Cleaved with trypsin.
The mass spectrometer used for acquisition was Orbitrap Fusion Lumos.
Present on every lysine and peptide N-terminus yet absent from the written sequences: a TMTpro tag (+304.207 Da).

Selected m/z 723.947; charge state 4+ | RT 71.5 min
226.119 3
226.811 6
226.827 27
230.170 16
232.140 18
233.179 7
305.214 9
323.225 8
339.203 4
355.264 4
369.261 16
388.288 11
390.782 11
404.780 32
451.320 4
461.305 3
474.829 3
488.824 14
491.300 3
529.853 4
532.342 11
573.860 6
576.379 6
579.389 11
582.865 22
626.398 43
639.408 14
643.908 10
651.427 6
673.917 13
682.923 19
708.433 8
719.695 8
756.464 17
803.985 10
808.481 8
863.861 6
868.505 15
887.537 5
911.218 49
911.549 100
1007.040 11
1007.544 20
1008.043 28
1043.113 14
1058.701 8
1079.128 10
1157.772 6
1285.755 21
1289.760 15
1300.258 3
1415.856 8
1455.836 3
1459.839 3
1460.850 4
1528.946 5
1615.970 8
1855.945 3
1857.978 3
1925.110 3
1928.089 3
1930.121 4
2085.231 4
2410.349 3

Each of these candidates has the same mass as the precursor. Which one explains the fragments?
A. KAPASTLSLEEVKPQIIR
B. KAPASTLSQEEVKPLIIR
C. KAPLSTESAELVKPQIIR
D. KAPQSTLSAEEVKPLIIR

A fits best.

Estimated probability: 99%
Fragment assignments: [(226.119, "internal-PQ"), (305.214, "tag ion"), (339.203, "internal-PQI"), (369.261, "b1^2"), (404.780, "b2^2"), (488.824, "b4^2"), (529.853, "y6^2"), (532.342, "b5^2"), (573.860, "b6-H2O^2"), (579.389, "y7^2"), (582.865, "b6^2"), (626.398, "y5"), (639.408, "b7^2"), (643.908, "y8^2"), (673.917, "b8-H2O^2"), (682.923, "b8^2"), (708.433, "y9^2"), (719.695, "p-NH3^4"), (756.464, "b13^3"), (803.985, "b10^2"), (808.481, "y11^2"), (868.505, "b11^2"), (1043.113, "y16^2"), (1058.701, "y6"), (1157.772, "y7"), (1415.856, "y9"), (1528.946, "y10"), (1615.970, "y11"), (2085.231, "y16")]